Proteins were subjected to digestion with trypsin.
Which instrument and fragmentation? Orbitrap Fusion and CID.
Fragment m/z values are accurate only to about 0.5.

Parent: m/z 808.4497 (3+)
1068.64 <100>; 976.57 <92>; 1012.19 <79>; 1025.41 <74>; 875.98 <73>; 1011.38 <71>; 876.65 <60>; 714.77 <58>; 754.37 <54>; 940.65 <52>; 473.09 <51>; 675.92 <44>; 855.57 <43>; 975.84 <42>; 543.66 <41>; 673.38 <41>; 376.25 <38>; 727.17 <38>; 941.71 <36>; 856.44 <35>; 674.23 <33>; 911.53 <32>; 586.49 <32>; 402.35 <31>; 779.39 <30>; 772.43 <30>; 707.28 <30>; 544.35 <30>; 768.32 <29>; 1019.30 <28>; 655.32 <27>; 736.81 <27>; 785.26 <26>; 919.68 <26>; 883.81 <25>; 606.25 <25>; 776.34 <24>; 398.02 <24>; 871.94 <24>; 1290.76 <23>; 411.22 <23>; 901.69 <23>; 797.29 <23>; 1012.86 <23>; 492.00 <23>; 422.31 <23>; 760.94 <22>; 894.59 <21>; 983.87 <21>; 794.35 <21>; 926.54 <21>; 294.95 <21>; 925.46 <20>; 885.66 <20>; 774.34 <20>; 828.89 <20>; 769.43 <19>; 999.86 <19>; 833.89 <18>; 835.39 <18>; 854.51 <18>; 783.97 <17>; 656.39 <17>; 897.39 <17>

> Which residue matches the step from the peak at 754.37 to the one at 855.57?
The residue mass of threonine (T) is 101.05, which matches the gap of 101.20.

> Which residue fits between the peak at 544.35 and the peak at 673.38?
Difference 129.03, in line with glutamate (E) (residue mass 129.04).

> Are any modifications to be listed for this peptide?
Yes, list a TMT 6/10/11-plex tag on the N-terminus.

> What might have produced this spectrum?
(+229.16)-GVGVIVTPEQIEEAVEAAINR
P(correct): 99%

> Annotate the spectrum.
* 402.35 = y3
* 422.31 = y8^2
* 473.09 = y4
* 544.35 = y5
* 655.32 = b5 or y6-18
* 673.38 = y6
* 736.81 = y13^2
* 754.37 = b6
* 772.43 = y7
* 785.26 = y14^2
* 835.39 = y15^2
* 855.57 = b7
* 875.98 = b15^2
* 940.65 = b16^2
* 975.84 = b17^2
* 1011.38 = b18^2